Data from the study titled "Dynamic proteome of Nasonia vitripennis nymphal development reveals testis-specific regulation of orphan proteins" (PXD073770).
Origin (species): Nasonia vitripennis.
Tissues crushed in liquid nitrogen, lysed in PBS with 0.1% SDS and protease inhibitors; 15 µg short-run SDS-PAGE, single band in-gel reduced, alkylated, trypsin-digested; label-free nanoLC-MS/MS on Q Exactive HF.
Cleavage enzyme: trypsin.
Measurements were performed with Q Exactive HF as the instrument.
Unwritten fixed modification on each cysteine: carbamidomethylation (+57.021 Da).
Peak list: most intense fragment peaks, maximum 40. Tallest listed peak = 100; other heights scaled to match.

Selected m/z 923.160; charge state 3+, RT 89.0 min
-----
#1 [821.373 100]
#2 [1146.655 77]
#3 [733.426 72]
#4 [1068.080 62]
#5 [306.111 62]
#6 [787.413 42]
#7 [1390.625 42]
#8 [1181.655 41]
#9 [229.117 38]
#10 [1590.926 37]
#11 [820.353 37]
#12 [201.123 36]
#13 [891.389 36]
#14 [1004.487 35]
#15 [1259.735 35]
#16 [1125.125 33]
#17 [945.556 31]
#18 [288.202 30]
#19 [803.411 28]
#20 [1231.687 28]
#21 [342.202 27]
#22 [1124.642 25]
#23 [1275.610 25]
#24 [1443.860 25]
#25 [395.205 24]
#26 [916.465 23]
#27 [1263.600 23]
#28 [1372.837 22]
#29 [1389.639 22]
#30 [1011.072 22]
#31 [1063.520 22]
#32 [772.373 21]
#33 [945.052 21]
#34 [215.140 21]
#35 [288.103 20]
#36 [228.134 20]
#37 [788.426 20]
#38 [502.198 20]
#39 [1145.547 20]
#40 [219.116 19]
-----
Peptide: ASM(+15.99)VNIDMAQVFALIGEKVPTFAGIK via the M+1 peak
Chance of being right: 90%
Elemental formula: C125H204N30O36S2; Intensity explained: 41%; Stretches of unproven order: A1-M3, D7-M8, A9-V11, G16-V19, P20-K26
Peak labels: b(3)-H2O 288.103; b(3) 306.111; b(5)-NH3 502.198; y(7) 733.426; y(18)++ 945.052; y(18)++ 13C 945.556; y(20)++ 1068.080; y(21)++ 1124.642; y(11) 1146.655; y(22)++ 1181.655; y(12) 1259.735; y(13) 1372.837; y(14) 1443.860; y(15) 1590.926